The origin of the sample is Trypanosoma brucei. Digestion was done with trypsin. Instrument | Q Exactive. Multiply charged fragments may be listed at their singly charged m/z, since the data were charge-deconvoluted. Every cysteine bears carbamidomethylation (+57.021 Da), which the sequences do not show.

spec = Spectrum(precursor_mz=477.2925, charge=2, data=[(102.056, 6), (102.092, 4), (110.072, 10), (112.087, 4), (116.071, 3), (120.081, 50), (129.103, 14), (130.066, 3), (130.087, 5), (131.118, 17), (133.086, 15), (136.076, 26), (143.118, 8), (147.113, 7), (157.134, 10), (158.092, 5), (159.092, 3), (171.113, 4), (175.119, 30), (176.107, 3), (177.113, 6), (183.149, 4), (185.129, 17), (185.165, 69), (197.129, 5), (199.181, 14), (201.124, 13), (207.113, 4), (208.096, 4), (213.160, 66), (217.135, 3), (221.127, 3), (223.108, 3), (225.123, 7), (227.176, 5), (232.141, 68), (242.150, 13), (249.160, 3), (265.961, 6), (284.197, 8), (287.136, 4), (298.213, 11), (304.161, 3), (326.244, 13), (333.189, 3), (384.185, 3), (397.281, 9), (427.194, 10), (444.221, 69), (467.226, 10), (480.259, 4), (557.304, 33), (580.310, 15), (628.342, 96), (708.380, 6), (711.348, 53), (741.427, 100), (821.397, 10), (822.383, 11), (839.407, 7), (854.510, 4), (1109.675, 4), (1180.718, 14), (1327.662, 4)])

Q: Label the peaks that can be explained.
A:
- 175.119: y1 +R
- 232.141: y2 +G
- 444.221: y4 +PD
- 557.304: y5 +I
- 628.342: y6 +A
- 741.427: y7 +I
- 854.510: y8 +L
- 213.160: b2 +VL
- 326.244: b3 +I
- 397.281: b4 +A
- 158.092: y1-NH3
- 427.194: y4-NH3
- 185.165: a2
- 157.134: internal-IA-CO
- 185.129: internal-IA
- 199.181: internal-LI-CO
- 227.176: internal-LI
- 298.213: internal-LIA
- 112.087: Imm-R-NH3

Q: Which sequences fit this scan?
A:
- VLIAIPDGR, 99%

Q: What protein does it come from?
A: glutamate--tRNA ligase (Tb06.26G9.450, Q587C5), residues 544 to 552.